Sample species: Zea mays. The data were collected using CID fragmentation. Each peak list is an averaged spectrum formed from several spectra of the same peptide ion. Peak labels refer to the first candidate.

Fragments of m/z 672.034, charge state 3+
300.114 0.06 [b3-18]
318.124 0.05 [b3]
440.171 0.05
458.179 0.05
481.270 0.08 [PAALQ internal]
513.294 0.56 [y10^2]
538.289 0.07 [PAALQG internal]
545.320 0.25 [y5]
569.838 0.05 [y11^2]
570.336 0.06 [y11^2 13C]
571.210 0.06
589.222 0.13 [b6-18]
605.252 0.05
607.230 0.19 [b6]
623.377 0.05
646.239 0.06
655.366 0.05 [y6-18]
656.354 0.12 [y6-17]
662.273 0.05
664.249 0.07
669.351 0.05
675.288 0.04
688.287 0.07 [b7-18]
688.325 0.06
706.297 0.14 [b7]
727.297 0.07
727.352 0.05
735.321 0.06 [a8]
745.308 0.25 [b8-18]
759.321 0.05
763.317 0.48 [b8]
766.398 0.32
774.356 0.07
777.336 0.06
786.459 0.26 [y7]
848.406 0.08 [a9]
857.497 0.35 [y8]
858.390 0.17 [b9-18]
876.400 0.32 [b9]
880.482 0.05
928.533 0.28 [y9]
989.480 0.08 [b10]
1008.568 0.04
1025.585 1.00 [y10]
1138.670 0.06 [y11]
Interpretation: TSEMSAVGLLPAALQGIDIK - very high
Mods: none | Molecular formula: C88H152N22O29S | Monoisotopic mass: 2013.0816 Da